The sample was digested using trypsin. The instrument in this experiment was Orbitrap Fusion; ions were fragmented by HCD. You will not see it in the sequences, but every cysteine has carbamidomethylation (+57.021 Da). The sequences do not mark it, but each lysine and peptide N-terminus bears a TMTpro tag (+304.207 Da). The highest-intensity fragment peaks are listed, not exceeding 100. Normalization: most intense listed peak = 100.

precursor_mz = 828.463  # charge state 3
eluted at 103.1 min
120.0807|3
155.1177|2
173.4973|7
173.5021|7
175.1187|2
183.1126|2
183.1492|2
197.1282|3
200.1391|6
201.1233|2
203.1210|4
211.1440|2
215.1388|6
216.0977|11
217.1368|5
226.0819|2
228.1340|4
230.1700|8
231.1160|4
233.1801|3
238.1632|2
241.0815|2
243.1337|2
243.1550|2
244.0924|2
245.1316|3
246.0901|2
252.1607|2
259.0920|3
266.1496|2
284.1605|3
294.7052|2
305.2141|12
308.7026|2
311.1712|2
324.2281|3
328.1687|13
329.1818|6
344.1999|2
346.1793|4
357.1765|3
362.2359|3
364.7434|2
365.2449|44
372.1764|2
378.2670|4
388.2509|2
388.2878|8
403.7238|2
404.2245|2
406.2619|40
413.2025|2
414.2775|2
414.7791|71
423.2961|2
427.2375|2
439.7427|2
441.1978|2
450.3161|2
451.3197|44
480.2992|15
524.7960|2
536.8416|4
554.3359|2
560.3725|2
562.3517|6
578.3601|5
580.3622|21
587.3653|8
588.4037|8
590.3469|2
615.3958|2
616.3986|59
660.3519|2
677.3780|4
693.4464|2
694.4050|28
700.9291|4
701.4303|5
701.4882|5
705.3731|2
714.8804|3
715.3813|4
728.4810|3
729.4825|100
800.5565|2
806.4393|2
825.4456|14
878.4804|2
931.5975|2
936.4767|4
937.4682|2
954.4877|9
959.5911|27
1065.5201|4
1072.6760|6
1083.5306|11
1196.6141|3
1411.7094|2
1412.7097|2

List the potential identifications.
TPIIVMITNIEEMNEK
Probability: 99%

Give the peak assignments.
{"internal PI-28": 183.1492, "internal IT-18": 197.1282, "internal NI-28": 200.1391, "internal VM-28": 203.1210, "internal PI": 211.1440, "internal IT": 215.1388, "internal TN": 216.0977, "internal MI-28": 217.1368, "internal NE-18": 226.0819, "internal NI": 228.1340, "internal VM": 231.1160, "internal EE-18": 241.0815, "internal IE": 243.1337, "internal NE": 244.0924, "internal MI": 245.1316, "internal MN": 246.0901, "internal EE": 259.0920, "intact tag": 305.2141, "internal ITN-18": 311.1712, "internal PII": 324.2281, "internal MIT-18": 328.1687, "internal ITN": 329.1818, "internal IVM": 344.1999, "internal MIT": 346.1793, "internal NIE": 357.1765, "internal IEE": 372.1764, "a1": 378.2670, "y4-18^2": 404.2245, "b1": 406.2619, "internal PIIV": 423.2961, "y1": 451.3197, "internal PIIVM": 554.3359, "y2-18": 562.3517, "y2": 580.3622, "a3": 588.4037, "b3": 616.3986, "y3-17": 677.3780, "y3": 694.4050, "a4": 701.4882, "b4": 729.4825, "y4": 825.4456, "a6": 931.5975, "y5-18": 936.4767, "y5-17": 937.4682, "y5": 954.4877, "b6": 959.5911, "y6-18": 1065.5201, "b7": 1072.6760, "y6": 1083.5306, "y7": 1196.6141, "y9": 1411.7094, "y9 M+1": 1412.7097}

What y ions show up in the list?
y1, y2, y3, y4, y5, y6, y7 and y9.

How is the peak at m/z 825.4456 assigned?
Assignment for m/z 825.4456: y4, i.e. the last 4 residues (MNEK), charge 1+.

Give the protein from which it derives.
Tyrosine-protein phosphatase non-receptor type 5 (Ptpn5, P35234), residues 196 to 211.

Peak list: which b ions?
b1, b3, b4, b6 and b7.